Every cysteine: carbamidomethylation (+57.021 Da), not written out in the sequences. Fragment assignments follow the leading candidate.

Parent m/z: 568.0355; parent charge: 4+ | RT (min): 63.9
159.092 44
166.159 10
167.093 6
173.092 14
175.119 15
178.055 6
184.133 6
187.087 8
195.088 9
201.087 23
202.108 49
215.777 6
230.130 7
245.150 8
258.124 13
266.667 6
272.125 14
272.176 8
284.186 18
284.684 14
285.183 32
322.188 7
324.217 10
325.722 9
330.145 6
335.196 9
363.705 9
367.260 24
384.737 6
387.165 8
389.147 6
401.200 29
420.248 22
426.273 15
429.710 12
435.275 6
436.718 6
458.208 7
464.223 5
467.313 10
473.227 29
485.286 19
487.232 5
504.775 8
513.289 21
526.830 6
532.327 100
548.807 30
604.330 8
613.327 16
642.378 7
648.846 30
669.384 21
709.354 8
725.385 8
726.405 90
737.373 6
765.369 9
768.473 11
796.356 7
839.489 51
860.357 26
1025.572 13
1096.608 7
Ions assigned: 159.09 imm. W; 167.09 internal GH-CO; 173.09 internal AE-CO; 175.12 y1; 195.09 internal GH; 201.09 internal AE; 230.13 internal AW-CO; 258.12 internal AW; 266.67 y4^2; 272.13 internal AEA; 322.19 y2; 335.20 y5^2; 363.71 y6^2; 387.17 internal EAW; 389.15 b4; 420.25 y7^2; 435.28 y3; 487.23 internal PM(+15.99)NK; 504.78 y8-NH3^2; 513.29 y8^2; 532.33 y4; 548.81 y9^2; 604.33 y10-H2O^2; 613.33 y10^2; 648.85 y11^2; 669.38 y5; 725.39 y13-NH3^2; 726.41 y6; 796.36 b9-CH4SO; 839.49 y7; 860.36 b9; 1025.57 y8; 1096.61 y9
What it could be: {"SGPM(+15.99)NKGDGIAEAWLGHPIFR": "99%"}
Share of listed intensity explained: 62%
Bonds covered: 13 of 20
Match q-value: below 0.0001
Source protein: Photosystem II CP47 reaction center protein (psbB, D1J718)
Residues: 328-348

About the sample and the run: Species: Ectocarpus siliculosus. Recorded for this sample: strain: Ec32; material: histones from isolated nuclei; extract: acid-extracted histones, SDS-PAGE gel band, protease digest. The protein sample was treated with trypsin for digestion. Fragmentation by HCD; spectra measured on Q Exactive HF-X.